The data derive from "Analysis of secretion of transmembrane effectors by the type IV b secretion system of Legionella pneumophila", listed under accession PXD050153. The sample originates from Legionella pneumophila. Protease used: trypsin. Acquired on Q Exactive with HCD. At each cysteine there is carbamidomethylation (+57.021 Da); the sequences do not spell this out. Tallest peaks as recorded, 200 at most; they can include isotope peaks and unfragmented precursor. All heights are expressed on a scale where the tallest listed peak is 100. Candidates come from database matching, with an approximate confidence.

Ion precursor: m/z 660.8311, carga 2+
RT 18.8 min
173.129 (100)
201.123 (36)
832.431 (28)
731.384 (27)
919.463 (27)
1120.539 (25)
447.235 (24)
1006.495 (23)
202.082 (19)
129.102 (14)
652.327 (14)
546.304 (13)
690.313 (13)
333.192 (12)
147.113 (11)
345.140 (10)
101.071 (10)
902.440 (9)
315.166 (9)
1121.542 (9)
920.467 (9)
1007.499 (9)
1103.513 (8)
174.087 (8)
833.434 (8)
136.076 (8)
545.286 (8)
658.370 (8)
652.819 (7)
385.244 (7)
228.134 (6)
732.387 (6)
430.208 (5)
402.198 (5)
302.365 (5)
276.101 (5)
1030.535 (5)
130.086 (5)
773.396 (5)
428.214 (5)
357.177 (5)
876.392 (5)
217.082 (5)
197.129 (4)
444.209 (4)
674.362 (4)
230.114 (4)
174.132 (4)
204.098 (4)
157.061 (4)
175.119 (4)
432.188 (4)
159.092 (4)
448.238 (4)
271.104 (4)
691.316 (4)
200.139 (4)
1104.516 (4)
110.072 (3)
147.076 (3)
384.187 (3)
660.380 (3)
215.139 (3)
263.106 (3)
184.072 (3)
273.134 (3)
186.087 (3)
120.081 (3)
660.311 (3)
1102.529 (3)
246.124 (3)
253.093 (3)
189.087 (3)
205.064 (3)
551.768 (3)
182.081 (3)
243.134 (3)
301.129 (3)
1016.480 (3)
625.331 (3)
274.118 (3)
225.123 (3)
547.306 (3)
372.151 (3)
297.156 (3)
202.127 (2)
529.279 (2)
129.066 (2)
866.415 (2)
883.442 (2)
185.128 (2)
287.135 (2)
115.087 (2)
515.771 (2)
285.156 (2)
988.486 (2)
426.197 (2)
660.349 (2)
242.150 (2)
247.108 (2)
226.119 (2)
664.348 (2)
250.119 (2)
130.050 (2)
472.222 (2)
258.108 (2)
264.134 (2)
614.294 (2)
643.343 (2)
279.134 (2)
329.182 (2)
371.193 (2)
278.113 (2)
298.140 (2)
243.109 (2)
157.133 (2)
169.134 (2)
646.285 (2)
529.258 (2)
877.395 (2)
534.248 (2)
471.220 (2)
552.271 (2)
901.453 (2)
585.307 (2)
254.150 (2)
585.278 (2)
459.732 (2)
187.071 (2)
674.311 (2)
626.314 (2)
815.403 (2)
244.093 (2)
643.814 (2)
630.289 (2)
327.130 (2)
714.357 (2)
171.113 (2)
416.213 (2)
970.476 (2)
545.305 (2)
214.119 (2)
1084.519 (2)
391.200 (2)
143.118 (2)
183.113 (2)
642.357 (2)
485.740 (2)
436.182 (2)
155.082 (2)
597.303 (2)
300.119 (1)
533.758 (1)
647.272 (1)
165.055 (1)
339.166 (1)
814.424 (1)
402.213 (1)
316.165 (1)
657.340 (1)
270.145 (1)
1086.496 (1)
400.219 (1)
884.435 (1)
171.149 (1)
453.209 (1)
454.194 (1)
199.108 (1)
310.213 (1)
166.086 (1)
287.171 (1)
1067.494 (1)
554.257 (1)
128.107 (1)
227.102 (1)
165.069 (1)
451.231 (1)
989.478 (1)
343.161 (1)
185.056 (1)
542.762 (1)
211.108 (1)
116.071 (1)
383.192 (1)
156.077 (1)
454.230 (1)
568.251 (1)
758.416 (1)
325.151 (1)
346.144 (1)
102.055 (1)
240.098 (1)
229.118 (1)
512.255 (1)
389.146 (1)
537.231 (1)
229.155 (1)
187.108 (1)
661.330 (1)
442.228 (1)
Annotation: a2 at 173.129 | b2 at 201.123 | y7 at 832.431 | y6 at 731.384 | y8 at 919.463 | y10 at 1120.539 | y3 at 447.235 | y9 at 1006.495 | internal NS at 202.082 | y1-H2O at 129.102 | y4 at 546.304 | y2 at 333.192 | y1 at 147.113 | Imm-Q at 101.071 | y8-NH3 at 902.440 | b3 at 315.166 | y10 isotope at 1121.542 | y8 isotope at 920.467 | y9 isotope at 1007.499 | y10-NH3 at 1103.513 | internal NS-CO at 174.087 | y7 isotope at 833.434 | internal LN at 228.134 | y6 isotope at 732.387 | y3-NH3 at 430.208 | b4 at 402.198 | y1-NH3 at 130.086 | y5 at 674.362 | a2 isotope at 174.132 | Imm-W at 159.092 | y3 isotope at 448.238 | internal LN-CO at 200.139 | y10-NH3 isotope at 1104.516 | b4-H2O at 384.187 | internal NS-H2O at 184.072 | internal NW-CO at 273.134 | internal GQ at 186.087 | y10-H2O at 1102.529 | internal ST at 189.087 | y10-H2O++ at 551.768 | internal NW at 301.129 | y4 isotope at 547.306 | b3-H2O at 297.156 | b2 isotope at 202.127 | y4-NH3 at 529.279 | internal TGQ at 287.135 | internal GQV at 285.156 | b3-NH3 at 298.140 | b5-H2O at 471.220 | y10-H2O++ isotope at 552.271 | y8-H2O at 901.453 | y7-NH3 at 815.403 | y6-NH3 at 714.357 | internal VN at 214.119 | b2-H2O at 183.113 | y7-H2O at 814.424 | y2-NH3 at 316.165 | y5-NH3 at 657.340 | a3 at 287.171 | y8-H2O++ at 451.231
Sequences that fit:
* SLNSSTGQVNWK, 0.99
Mods: none
Chemical formula: C56H89N17O20
Precursor error: +0.5 ppm
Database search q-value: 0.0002
Source protein: Outer membrane protein assembly factor BamB (bamB, Q5X521)
Residues: 299-310
Measured neutral mass: 1319.648 Da
Residues the ladder does not order: S1-L2